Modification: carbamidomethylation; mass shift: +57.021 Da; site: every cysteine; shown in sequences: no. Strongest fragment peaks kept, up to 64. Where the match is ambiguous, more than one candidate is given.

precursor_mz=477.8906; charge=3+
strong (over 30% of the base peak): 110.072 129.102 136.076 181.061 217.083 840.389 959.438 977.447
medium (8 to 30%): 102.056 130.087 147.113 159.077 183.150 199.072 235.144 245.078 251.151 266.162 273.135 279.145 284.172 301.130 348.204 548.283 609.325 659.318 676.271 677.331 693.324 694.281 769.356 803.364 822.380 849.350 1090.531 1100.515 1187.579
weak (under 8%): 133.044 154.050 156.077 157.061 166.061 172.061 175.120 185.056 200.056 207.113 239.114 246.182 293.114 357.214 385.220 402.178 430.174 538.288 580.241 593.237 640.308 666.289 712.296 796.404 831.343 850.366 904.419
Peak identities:
- y1 +K, 147.113
- y2 +H, 284.172
- y3 +T, 385.220
- y4 +Y, 548.283
- y5 +E, 677.331
- y6 +Y, 840.389
- y7 +H, 977.447
- y8 +I, 1090.531
- y9 +P, 1187.579
- b2 +DE, 245.078
- y1-H2O, 129.102
- y1-NH3, 130.087
- y2-H2O, 266.162
- y5-H2O, 659.318
- y6-H2O, 822.380
- y7-H2O, 959.438
- a2, 217.083
- internal-TH, 239.114
- internal-IH, 251.151
- internal-HY-CO, 273.135
- internal-YE, 293.114
- internal-HY, 301.130
- internal-PIH, 348.204
- internal-YTH, 402.178
- internal-HYE, 430.174
- internal-HYEY, 593.237
- internal-PIHYE, 640.308
- Imm-E, 102.056
- Imm-H, 110.072
- Imm-Y, 136.076
Candidate: DEPIHYEYTHK (99%)
PTMs: none | Calculated monoisotopic mass: 1430.6466 Da | Mass error: +2.3 ppm | Share of listed intensity explained: 67% | Cleavages seen: 9 of 10 | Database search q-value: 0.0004 | Protein match: PspC domain protein (FUT82_05005, A0A0B7GUS5) | Protein positions: 64-74 | Stretches of unproven order: D1-E2

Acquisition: enzyme=trypsin. Instrument used: Q Exactive.